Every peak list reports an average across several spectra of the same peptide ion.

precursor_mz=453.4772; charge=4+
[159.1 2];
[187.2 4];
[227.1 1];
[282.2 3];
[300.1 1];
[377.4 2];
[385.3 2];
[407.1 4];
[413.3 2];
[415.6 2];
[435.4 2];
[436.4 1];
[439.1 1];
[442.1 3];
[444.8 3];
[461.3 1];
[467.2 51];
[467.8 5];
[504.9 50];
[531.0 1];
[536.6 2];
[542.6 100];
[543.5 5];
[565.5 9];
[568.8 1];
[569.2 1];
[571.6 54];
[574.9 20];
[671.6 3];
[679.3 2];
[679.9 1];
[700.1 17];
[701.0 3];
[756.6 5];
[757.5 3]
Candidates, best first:
- VSLLGPDHFQEHFER (near certain, 99%)
Theoretical neutral mass: 1809.8798 Da | Share of listed intensity explained: 82% | Cleavages seen: 6 of 14 | Taxon: Schizosaccharomyces pombe | Stretches of unproven order: P6-D7, H8-R15
Assigned peaks: y8^2+ (565.5) | y8^3+ (377.4) | y10^2+ (671.6) | y11^2+ (700.1) | y11^3+ (467.2) | y12^2+ (756.6) | y12^3+ (504.9) | y13^3+ (542.6) | y14^3+ (571.6) | b2 (187.2) | b4 (413.3) | b3-H2O (282.2)

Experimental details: This sample is of Schizosaccharomyces pombe origin. Dissociation method: CID. MS2 resolution: low (0.5 m/z tolerance).